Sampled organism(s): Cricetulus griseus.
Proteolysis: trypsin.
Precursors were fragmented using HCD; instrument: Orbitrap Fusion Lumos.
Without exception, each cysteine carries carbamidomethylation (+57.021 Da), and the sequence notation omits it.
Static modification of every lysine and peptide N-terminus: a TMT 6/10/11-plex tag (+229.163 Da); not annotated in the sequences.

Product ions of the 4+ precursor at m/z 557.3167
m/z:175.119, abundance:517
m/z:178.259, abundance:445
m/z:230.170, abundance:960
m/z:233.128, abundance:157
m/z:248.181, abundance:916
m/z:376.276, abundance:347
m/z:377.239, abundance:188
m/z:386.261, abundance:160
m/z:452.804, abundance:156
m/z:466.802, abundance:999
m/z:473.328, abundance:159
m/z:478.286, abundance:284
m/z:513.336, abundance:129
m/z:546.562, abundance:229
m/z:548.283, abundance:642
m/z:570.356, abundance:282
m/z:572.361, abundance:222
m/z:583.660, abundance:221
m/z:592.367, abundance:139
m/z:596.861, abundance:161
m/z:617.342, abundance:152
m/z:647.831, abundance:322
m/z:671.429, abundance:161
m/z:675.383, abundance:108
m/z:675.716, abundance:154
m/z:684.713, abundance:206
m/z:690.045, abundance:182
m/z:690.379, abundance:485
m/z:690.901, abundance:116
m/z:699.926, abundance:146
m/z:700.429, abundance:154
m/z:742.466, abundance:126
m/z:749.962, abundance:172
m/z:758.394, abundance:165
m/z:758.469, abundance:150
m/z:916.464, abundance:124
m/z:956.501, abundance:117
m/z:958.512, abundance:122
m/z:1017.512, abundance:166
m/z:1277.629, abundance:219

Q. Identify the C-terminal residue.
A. R, that is, arginine.

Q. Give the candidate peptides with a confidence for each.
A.
1. FTPKPYTSAARPFER | confident, 99%

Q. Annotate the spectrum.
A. 466.802 b(4)(2+); 230.170 cleaved tag; 548.283 y(4); 175.119 y(1); 647.831 y(11)(2+); 478.286 b(2); 583.660 y(13)(3+); 1277.629 y(11)-17; 684.713 b(14)(3+); 377.239 b(1); 1017.512 y(9)-17; 758.394 y(6)-17; 596.861 b(6)(2+); 617.342 y(14)(3+); 916.464 y(8)-17; 690.901 b(8)(2+)

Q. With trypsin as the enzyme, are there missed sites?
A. None were missed.

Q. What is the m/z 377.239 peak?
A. The identity of the m/z 377.239 peak is b(1): the first residue (F), charge 1+.